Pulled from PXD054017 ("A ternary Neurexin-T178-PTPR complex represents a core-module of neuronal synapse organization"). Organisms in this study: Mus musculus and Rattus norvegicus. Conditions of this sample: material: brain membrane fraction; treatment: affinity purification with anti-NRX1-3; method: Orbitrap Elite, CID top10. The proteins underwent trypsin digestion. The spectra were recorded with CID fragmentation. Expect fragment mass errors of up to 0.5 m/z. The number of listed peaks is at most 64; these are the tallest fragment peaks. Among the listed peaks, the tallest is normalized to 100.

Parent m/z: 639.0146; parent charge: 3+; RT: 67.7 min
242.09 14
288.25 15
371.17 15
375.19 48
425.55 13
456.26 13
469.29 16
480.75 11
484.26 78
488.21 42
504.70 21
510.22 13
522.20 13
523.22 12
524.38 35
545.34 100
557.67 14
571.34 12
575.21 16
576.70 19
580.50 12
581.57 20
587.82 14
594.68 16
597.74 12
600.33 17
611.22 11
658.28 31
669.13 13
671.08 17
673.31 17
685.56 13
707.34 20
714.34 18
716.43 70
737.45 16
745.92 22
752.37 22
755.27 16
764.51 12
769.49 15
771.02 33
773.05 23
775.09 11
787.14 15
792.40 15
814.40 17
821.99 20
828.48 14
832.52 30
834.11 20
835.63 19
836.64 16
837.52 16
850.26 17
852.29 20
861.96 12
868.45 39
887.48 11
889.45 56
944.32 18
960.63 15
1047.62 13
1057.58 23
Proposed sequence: LQEIPSSISAGC(+71.04)LGLSLR (very likely)
Modified residues: propionamide on C12
Theoretical neutral mass: 1914.0244 Da
Mass error: -1.3 ppm
Cleavages seen: 13 of 17
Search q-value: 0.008
Interpreted peaks:
m/z 242.09: b2
m/z 288.25: y2
m/z 371.17: b3
m/z 375.19: y3
m/z 456.26: a4
m/z 480.75: y9²⁺
m/z 484.26: b4
m/z 488.21: y4
m/z 524.38: y10²⁺
m/z 545.34: y5
m/z 658.28: y6
m/z 714.34: b14²⁺
m/z 716.43: y14²⁺
m/z 755.27: b7
m/z 771.02: b15²⁺
m/z 773.05: y15²⁺
m/z 814.40: b16²⁺ or y7-H2O
m/z 832.52: y7
m/z 861.96: b17-H2O²⁺
m/z 868.45: b8
m/z 889.45: y8
m/z 960.63: y9
m/z 1047.62: y10